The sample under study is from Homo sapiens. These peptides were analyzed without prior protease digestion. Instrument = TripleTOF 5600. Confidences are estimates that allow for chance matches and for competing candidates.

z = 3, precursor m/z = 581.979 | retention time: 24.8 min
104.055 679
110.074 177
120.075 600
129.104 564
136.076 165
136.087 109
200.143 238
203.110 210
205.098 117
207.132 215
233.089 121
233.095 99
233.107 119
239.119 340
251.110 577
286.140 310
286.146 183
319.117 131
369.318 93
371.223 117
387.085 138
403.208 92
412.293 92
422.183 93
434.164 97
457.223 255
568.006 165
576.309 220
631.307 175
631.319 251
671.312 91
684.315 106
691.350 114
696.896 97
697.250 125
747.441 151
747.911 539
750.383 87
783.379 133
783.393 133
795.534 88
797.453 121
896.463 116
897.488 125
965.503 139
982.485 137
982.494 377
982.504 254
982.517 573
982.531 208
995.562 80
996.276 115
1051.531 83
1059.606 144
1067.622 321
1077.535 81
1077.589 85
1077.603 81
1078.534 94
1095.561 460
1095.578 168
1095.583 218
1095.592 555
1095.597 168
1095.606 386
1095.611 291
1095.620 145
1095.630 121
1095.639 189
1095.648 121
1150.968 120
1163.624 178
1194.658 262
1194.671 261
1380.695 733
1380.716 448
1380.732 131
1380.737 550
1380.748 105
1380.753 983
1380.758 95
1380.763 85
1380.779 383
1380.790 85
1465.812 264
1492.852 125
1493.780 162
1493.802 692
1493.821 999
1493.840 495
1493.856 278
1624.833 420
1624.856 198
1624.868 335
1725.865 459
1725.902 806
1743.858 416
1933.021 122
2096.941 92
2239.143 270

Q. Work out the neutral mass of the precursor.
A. The calculation (m/z − 1.00728) × 3 returns 1742.915 Da.

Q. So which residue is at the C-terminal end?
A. Residue: threonine (T).

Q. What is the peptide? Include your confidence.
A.
1. AKVIHDNFGIVEGLMT 0.99

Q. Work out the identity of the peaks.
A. Imm-M = 104.055, Imm-H = 110.074, b2 = 200.143, y2-H2O = 233.095, y2 = 251.110, y4-H2O = 403.208, b4 = 412.293, precursor-NH3^3+ = 576.309, y6-H2O = 631.307, b9-NH3 = 965.503, b9 = 982.504, b10-H2O = 1077.589, b10 = 1095.597, b11 = 1194.658, b13 = 1380.732, a14 = 1465.812, b14 = 1493.802, b15 = 1624.856